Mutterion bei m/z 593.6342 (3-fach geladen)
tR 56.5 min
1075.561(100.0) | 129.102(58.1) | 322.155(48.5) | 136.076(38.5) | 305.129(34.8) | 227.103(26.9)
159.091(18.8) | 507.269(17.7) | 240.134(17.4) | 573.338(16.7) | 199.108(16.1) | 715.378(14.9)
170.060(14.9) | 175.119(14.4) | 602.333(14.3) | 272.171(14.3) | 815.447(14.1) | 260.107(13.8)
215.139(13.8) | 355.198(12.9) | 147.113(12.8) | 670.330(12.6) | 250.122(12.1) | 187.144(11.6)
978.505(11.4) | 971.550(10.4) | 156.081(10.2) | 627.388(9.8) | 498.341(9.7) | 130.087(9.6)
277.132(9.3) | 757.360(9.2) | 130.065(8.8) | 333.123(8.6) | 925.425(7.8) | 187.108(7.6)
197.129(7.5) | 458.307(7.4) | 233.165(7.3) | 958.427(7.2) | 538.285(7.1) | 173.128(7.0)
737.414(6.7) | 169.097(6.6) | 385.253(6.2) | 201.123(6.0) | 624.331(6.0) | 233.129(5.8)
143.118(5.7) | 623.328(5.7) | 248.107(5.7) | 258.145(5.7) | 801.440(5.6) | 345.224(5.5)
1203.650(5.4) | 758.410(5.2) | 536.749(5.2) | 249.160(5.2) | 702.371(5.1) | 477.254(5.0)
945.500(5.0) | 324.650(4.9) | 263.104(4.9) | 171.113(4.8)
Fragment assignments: 175.119 -> y1 +R, 272.171 -> y2 +P, 385.253 -> y3 +I, 498.341 -> y4 +L, 627.388 -> y5 +E, 758.410 -> y6 +M, 815.447 -> y7 +G, 978.505 -> y8 +Y, 1075.561 -> y9 +P, 538.285 -> y9++, 1203.650 -> y10 +K, 602.333 -> y10++, 715.378 -> y12++ +PE, 477.254 -> y12+++, 322.155 -> a2, 355.198 -> internal PEK, 136.076 -> Y immonium, 159.091 -> W immonium
Proposed sequence: WYPEKPYGMELIPR
Conf.: secure, 99%
Could also be: -
Modifications: none | Theoretical neutral mass: 1777.8862 Da | Precursor error: -3.0 ppm | Backbone bonds with an ion: 11 of 13 | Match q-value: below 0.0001 | Residues the ladder does not order: W1-Y2, P3-E4

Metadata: Species sampled: Maribacter sp. MAR_2009_72. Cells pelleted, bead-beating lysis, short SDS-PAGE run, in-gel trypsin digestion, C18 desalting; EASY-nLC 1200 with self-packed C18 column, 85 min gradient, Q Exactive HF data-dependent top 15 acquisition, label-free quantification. The sample: strain: MAR_2009_72 (DSM 29384); material: cells; medium: HaHa_100V with 0.3 g/L casamino acids; treatment: galactose; dose: 2 g/L; time: harvest at OD600 0.25. The enzyme used for digestion was trypsin. The measurements used Q Exactive HF as the mass spectrometer and HCD for fragmentation.